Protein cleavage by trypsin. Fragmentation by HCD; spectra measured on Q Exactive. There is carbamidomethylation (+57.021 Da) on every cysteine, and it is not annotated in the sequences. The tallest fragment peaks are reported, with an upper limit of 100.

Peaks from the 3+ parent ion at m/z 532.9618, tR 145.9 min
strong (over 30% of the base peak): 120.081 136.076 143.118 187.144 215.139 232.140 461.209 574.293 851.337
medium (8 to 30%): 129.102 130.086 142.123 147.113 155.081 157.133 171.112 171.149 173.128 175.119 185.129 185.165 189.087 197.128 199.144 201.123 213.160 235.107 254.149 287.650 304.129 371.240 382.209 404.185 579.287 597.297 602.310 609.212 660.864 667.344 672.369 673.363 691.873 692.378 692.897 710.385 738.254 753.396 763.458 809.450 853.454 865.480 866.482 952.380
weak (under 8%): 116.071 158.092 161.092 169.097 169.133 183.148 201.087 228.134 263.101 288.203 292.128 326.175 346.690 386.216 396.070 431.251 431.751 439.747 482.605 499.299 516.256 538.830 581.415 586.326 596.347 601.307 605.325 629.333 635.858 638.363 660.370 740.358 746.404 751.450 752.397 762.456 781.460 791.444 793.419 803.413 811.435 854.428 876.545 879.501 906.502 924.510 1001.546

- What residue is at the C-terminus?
  Arginine (R)

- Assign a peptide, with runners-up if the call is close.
  TLPGVQGGTLVLGGDGR
Reliability: 0.99

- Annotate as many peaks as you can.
  158.092 y1-NH3, 175.119 y1, 187.144 a2, 197.128 b2-H2O, 215.139 b2, 228.134 LGG internal, 232.140 y2, 254.149 PGV internal, 287.650 y6++, 382.209 PGVQ internal, 404.185 y4, 461.209 y5, 574.293 y6, 596.347 b6, 673.363 y7, 691.873 y15++, 692.378 b8-H2O, 710.385 b8, 793.419 b9-H2O, 811.435 b9, 906.502 b10-H2O, 924.510 b10, 1001.546 y11

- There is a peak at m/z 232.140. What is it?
  The peak at m/z 232.140 comes from y2, that is, the last 2 residues (GR), charge 1+.

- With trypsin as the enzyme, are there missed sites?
  Zero.

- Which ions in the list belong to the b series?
  b2, b6, b8, b9 and b10.